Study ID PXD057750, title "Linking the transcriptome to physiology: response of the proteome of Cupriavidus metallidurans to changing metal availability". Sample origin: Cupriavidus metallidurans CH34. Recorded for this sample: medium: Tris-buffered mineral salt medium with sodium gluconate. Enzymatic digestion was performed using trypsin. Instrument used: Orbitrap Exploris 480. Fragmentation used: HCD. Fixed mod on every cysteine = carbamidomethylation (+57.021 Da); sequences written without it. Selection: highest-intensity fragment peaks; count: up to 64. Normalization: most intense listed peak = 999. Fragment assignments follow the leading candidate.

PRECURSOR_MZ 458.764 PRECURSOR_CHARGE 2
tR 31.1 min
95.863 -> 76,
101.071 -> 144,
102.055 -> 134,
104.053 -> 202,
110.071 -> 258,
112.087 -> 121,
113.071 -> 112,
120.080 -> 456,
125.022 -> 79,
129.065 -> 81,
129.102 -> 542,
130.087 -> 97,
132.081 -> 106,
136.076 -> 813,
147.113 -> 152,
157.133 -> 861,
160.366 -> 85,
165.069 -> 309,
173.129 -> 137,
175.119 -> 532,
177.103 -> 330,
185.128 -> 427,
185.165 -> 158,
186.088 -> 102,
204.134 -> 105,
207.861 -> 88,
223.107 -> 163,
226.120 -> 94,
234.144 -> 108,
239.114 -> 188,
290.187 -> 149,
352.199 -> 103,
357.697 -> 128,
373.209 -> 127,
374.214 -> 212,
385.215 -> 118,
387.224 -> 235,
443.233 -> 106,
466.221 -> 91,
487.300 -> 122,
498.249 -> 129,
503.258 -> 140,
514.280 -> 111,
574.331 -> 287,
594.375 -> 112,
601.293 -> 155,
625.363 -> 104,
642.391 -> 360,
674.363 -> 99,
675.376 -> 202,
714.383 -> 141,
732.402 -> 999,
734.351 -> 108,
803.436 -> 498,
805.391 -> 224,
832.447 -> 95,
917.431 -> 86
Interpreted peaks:
- 175.12: y1
- 374.21: y4
- 487.30: y5
- 574.33: y6
- 675.38: y7
- 732.40: y8
- 803.44: y9
- 185.13: b2
- 714.38: y8-H2O
- 357.70: y8-H2O^2
- 157.13: a2
- 373.21: int TSLA
- 112.09: imm(R-NH3)
Hits: {"LAGTSLAGAR": "99%"}
Modifications: none
Chemical formula: C38H69N13O13
Calculated monoisotopic mass: 915.5138 Da
Intensity explained: 38%
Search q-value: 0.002
Taxon: Cupriavidus metallidurans
Neutral mass: 915.513 Da